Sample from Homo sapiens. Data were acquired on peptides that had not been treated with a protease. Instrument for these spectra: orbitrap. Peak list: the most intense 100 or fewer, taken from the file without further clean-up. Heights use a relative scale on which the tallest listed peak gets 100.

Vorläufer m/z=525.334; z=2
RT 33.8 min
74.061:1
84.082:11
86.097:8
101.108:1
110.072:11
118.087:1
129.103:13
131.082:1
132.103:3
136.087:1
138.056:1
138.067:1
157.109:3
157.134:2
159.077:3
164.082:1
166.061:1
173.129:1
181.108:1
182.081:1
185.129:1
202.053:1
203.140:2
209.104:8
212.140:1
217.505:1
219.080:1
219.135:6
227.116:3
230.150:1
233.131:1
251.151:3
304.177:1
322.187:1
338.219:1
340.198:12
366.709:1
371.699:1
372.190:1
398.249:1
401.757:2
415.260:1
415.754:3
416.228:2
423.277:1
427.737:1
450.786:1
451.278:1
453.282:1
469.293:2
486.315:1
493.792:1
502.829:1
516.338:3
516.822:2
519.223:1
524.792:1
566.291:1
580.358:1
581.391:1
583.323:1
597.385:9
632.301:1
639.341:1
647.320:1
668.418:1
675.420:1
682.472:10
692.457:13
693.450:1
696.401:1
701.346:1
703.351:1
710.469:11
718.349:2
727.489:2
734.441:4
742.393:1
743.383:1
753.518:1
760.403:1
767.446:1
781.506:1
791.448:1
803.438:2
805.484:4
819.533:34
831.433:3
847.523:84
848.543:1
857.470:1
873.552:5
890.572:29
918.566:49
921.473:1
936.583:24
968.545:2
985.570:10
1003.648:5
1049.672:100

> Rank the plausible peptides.
RQLAKIHAI
Estimated probability: 99%

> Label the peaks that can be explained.
84.082 is imm(K-17), 86.097 is imm(L/I), 101.108 is imm(K), 110.072 is imm(H), 132.103 is y1, 181.108 is internal-HA-28, 185.129 is y2-18, 203.140 is y2, 209.104 is internal-HA, 251.151 is internal-IH, 322.187 is y3-18, 340.198 is y3, 398.249 is b3, 415.260 is b7-18^2, 415.754 is b7-17^2, 450.786 is b8-18^2, 451.278 is b4-18, 453.282 is y4, 469.293 is b4, 516.822 is precursor-17^2, 580.358 is b5-17, 597.385 is b5, 682.472 is a6, 692.457 is b6-18, 693.450 is b6-17, 710.469 is b6, 819.533 is a7, 847.523 is b7, 890.572 is a8, 918.566 is b8

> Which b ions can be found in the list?
b3, b4, b5, b6, b7 and b8.

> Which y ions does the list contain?
y1, y2, y3 and y4.